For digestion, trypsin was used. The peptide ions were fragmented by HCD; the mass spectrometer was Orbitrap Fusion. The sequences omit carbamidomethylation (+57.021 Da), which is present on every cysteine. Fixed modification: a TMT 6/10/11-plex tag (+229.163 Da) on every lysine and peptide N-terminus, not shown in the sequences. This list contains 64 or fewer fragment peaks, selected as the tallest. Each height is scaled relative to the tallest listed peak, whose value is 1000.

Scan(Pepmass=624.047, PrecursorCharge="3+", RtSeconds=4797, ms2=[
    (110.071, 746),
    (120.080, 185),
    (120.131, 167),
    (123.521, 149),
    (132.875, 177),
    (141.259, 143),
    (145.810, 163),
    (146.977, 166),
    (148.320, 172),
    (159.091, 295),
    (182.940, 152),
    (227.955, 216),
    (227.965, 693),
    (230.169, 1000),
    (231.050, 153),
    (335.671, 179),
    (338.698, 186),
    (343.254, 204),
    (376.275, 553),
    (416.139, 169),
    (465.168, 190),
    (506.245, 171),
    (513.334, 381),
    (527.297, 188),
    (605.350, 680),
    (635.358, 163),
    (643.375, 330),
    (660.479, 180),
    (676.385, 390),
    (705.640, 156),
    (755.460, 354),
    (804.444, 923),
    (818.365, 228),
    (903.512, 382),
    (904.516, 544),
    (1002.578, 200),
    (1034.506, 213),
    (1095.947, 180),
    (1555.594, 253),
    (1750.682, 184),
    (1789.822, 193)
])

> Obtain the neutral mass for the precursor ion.
It is 1869.119 Da, since (m/z − 1.00728) × 3 gives that value.

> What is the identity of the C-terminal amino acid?
Lysine [K].

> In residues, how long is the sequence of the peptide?
12 residues in total.

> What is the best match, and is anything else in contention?
  IFDAQVVILEHK (99%)

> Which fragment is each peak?
110.071 is imm. H | 120.080 is imm. F | 230.169 is cleaved tag | 343.254 is b1 | 376.275 is y1 | 513.334 is y2 | 605.350 is b3 | 676.385 is b4 | 755.460 is y4 | 804.444 is b5 | 903.512 is b6 | 1002.578 is b7

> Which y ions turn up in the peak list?
y1, y2 and y4.

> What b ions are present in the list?
b1, b3, b4, b5, b6 and b7.

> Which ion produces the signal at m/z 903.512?
The peak at m/z 903.512 comes from b6, that is, the first 6 residues (IFDAQV), charge 1+.